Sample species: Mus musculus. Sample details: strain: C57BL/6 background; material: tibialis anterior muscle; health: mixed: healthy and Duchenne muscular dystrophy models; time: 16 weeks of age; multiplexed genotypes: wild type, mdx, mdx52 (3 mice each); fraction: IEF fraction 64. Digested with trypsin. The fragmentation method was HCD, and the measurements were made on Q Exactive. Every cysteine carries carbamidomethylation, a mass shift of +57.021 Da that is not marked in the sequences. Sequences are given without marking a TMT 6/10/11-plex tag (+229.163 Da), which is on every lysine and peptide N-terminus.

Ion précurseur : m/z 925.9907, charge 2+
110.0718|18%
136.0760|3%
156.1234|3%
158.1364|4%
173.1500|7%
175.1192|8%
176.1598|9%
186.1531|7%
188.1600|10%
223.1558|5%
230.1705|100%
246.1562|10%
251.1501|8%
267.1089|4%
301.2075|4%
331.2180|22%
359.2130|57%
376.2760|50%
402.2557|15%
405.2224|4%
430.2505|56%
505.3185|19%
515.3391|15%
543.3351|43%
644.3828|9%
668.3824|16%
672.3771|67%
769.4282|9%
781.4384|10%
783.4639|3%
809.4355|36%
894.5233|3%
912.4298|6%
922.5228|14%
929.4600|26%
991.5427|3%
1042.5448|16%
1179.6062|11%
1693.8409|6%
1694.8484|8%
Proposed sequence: EALEHLCTYEK
ID confidence: 0.99
Other possibilities: none
Modifications: only the fixed ones; Formula: C76[13C]8H133N17[15N]2O25S; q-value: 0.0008; From protein: N-alpha-acetyltransferase 15, NatA auxiliary subunit (Naa15, Q80UM3); Species: Mus musculus; Measured neutral mass: 1849.967 Da
Annotated peaks: cleaved tag (230.1705); b4 (672.3771); b1 (359.2130); b2 (430.2505); y1 (376.2760); b3 (543.3351); b5 (809.4355); y5 (929.4600); a1 (331.2180); y2 (505.3185); imm. H (110.0718); y6 (1042.5448); y3 (668.3824); a3 (515.3391); a2 (402.2557); b6 (922.5228); y7 (1179.6062); a5 (781.4384); a4 (644.3828); y4 (769.4282); internal HL (251.1501); y5-NH3 (912.4298); internal HL-CO (223.1558); b5++ (405.2224); internal EH (267.1089); imm. Y (136.0760); a6 (894.5233)